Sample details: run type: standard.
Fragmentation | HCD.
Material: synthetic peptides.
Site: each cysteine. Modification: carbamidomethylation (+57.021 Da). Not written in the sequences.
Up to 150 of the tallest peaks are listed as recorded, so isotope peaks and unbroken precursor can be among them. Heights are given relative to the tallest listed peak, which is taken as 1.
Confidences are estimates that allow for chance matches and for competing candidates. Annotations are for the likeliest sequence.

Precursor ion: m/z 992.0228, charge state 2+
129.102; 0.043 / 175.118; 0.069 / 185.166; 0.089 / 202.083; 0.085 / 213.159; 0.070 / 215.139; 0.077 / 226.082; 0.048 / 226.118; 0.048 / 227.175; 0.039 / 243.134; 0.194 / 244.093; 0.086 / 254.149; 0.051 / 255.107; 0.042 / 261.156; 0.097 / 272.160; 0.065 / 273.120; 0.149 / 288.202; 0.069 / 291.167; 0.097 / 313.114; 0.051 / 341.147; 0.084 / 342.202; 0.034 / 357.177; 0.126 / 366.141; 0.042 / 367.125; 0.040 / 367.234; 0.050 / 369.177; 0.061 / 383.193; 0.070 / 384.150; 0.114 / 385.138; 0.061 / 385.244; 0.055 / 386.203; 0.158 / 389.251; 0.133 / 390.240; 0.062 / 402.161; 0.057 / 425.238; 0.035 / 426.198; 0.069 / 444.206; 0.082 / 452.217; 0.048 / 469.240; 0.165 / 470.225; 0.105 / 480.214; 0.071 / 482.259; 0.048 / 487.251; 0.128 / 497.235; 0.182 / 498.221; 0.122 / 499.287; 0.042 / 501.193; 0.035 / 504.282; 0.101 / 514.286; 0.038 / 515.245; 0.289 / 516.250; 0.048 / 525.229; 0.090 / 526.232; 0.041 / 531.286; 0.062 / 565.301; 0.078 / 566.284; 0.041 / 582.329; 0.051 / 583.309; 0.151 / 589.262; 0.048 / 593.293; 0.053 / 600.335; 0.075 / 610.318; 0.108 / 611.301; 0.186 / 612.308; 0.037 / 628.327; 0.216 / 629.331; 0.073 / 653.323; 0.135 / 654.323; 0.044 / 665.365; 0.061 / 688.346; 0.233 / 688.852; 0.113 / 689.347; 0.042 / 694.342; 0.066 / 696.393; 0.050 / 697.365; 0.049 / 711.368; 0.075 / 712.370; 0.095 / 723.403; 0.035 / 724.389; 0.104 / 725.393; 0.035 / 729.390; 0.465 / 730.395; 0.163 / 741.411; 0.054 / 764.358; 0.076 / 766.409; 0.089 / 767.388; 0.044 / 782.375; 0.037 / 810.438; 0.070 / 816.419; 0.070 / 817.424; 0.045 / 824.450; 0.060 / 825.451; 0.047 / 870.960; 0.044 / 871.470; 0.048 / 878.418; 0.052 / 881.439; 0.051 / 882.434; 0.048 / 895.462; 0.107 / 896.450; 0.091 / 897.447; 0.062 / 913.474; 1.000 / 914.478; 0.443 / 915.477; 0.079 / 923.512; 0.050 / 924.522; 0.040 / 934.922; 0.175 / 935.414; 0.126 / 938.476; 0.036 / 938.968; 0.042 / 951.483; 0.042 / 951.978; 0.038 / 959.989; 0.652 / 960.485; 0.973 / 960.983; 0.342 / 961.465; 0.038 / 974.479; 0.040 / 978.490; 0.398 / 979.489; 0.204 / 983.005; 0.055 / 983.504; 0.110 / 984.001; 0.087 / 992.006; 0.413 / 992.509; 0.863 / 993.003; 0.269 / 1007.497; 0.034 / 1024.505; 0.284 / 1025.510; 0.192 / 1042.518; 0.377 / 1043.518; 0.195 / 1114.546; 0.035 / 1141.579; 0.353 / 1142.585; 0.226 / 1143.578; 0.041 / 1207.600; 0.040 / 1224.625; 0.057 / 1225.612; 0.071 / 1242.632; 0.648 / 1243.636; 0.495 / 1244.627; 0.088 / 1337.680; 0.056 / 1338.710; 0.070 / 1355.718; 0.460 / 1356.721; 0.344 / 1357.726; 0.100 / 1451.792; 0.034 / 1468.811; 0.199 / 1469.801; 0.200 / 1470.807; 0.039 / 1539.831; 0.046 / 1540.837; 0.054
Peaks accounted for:
261.156  y2 +NK
389.251  y3 +K
504.282  y4 +D
729.390  y6 +PQ
816.419  y7 +S
913.474  y8 +P
1042.518  y9 +E
1141.579  y10 +V
1242.632  y11 +T
1355.718  y12 +L
1468.811  y13 +L
1539.831  y14 +A
870.960  y16++ +NS
243.134  b2 +LE
357.177  b3 +N
444.206  b4 +S
515.245  b5 +A
628.327  b6 +L
741.411  b7 +L
129.102  y1-H2O
487.251  y4-NH3
712.370  y6-NH3
895.462  y8-H2O
896.450  y8-NH3
1024.505  y9-H2O
1224.625  y11-H2O
1225.612  y11-NH3
426.198  b4-H2O
497.235  b5-H2O
498.221  b5-NH3
610.318  b6-H2O
611.301  b6-NH3
723.403  b7-H2O
724.389  b7-NH3
824.450  b8-H2O
923.512  b9-H2O
215.139  a2
600.335  a6
983.504  p-NH3++
202.083  NS internal
226.082  EN-H2O internal
226.118  PQ internal
227.175  LL internal
244.093  EN internal
254.149  SAL-H2O internal
255.107  NSA-H2O internal
272.160  SAL internal
273.120  NSA internal
341.147  PQD internal
385.244  SALL internal
386.203  NSAL internal
402.161  ENSA internal
469.240  PQDK internal
525.229  PSPQD internal
653.323  PSPQDK internal
516.250  b5 iso1
526.232  PSPQD internal iso1
612.308  b6-NH3 iso1
629.331  b6 iso1
654.323  PSPQDK internal iso1
725.393  b7-NH3 iso1
730.395  y6 iso1
817.424  y7 iso1
825.451  b8-H2O iso1
897.447  y8-NH3 iso1
914.478  y8 iso1
915.477  y8 iso2
924.522  b9-H2O iso1
984.001  p-NH3++ iso1
1025.510  y9-H2O iso1
1043.518  y9 iso1
1142.585  y10 iso1
1143.578  y10 iso2
1243.636  y11 iso1
1356.721  y12 iso1
1357.726  y12 iso2
1540.837  y14 iso1
Top candidate: LENSALLTVEPSPQDKNK
P(correct): 0.99
Monoisotopic mass: 1982.0320 Da
Observed mass: 1982.031 Da
Order not fixed by the main ion series: L1-E2, P13-Q14, N17-K18